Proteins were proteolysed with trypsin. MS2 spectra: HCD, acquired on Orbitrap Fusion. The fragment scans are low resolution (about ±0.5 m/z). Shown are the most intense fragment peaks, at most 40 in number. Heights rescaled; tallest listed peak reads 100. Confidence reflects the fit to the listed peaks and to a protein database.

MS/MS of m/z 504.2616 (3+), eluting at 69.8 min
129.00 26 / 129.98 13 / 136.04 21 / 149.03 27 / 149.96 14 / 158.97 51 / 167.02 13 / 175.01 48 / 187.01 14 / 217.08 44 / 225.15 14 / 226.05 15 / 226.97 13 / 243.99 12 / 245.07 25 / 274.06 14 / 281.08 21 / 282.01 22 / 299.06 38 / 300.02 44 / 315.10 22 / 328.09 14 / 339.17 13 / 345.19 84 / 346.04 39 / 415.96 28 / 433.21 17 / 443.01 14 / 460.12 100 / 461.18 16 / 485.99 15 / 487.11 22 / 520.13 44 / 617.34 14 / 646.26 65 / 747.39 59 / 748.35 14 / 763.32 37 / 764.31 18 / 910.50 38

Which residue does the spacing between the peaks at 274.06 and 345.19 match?
The gap amounts to 71.13; the matching residue is alanine (A) at residue mass 71.04.

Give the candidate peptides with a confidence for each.
DKLYPFTWDAVR (prob. 99%)

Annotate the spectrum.
m/z 460.12: y(4)
m/z 345.19: y(3)
m/z 646.26: y(5)
m/z 747.39: y(6)
m/z 158.97: W immonium
m/z 175.01: y(1)
m/z 520.13: b(4)
m/z 136.04: Y immonium
m/z 433.21: b(7)^2+
m/z 461.18: y(4) isotope
m/z 226.05: b(2)-H2O
m/z 328.09: y(3)-NH3
m/z 274.06: y(2)
m/z 617.34: b(5)
m/z 748.35: y(6) isotope
m/z 339.17: b(3)-H2O
m/z 243.99: b(2)

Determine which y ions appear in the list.
y1, y2, y3, y4, y5 and y6.

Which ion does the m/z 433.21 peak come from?
Ion b(7)^2+ is the peak at m/z 433.21: the first 7 residues (DKLYPFT), charge 2+.

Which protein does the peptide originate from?
Maltose/maltodextrin-binding periplasmic protein (malE, P0AEX9, Escherichia coli), residues 113 to 124.

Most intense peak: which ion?
m/z: 460.12 | Ion: y(4) | Description: the last 4 residues (DAVR), charge 1+